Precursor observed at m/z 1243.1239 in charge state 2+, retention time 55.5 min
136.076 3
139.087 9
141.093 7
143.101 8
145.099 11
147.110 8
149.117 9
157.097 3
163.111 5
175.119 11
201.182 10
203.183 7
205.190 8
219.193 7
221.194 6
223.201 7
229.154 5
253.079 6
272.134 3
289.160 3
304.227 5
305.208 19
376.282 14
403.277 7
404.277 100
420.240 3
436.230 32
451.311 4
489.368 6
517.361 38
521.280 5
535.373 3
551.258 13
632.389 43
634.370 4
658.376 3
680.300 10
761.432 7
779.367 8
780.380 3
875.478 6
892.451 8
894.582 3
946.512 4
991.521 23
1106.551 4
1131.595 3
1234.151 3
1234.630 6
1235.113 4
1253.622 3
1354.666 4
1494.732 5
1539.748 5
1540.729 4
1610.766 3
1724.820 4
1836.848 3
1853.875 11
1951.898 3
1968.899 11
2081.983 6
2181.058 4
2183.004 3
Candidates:
1. (+304.21)-VIN(+0.98)ENAGQTFDVLVEDFNR, high, 99%
Precursor error: -4.3 ppm
Intensity explained: 67%
Cleavages seen: 17 of 18
Protein match: VCBS repeat-containing protein (C7M84_000902, A0A423TV81)
Residues: 227-245
Measured neutral mass: 2484.233 Da
Order taken from the database: G7-Q8
Marked peaks: 175.119 y1, 272.134 y2-NH3, 289.160 y2, 376.282 a1, 404.277 b1, 436.230 y3, 489.368 a2, 517.361 b2, 551.258 y4, 632.389 b3, 680.300 y5, 761.432 b4, 779.367 y6, 875.478 b5, 892.451 y7, 946.512 b6, 991.521 y8, 1106.551 y9, 1131.595 b8, 1234.630 precursor-NH3²⁺, 1253.622 y10, 1354.666 y11, 1494.732 b11, 1539.748 y13, 1610.766 y14, 1724.820 y15, 1836.848 y16-NH3, 1853.875 y16, 1951.898 y17-NH3, 1968.899 y17, 2081.983 y18

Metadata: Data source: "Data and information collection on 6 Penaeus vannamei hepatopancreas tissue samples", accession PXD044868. Sample organism: Penaeus vannamei. Recorded for this sample: material: hepatopancreas; treatment: white spot syndrome virus infection; time: 12 h post infection. Digestion enzyme: trypsin. Mass spectrometer: Q Exactive HF.